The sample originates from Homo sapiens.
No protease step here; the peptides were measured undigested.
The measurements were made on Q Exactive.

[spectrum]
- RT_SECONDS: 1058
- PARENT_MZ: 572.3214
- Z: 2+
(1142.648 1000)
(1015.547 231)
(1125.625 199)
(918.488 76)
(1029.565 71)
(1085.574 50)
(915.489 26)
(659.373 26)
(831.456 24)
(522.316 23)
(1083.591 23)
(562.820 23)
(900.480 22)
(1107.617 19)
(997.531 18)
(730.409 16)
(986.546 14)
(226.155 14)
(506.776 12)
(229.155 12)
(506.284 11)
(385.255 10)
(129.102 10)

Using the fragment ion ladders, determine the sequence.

The neutral mass calculated from the precursor m/z 572.3214 and charge 2+ is 1142.628 Da.

Reading the y ions from the C-terminus, with water plus a proton (19.018) as the start:
y2 229.155: +210.137 = possibly L/I + P
y3 385.255: +156.100 = R
y4 522.316: +137.061 = H
y5 659.373: +137.057 = H
y6 730.409: +71.036 = A
y7 831.456: +101.047 = T
y8 918.488: +87.032 = S
y9 1015.547: +97.059 = P
From the last y ion up to MH+: 128.09 = K

b series read N-terminus first; origin at a proton (1.007):
b2 226.155: +225.148 = possibly K + P
b? 915.489: +689.334 = a gap that this step does not resolve
Step from the last b ion to MH+ less water: 210.14 = possibly L/I + P

That gives KPSTAHHR<210.137>; these steps do not settle the rest.

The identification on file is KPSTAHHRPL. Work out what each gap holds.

PL weighs 210.137, for the gap of 210.137.
The peptide's calculated mass is 1142.631 Da.

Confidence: high
Matched peaks:
ion	m/z
b2	226.155
y2	229.155
y3	385.255
b9(2+)	506.776
y4	522.316
y5	659.373
y6	730.409
y7	831.456
y8-18	900.480
b8	915.489
y8	918.488
y9-18	997.531
y9	1015.547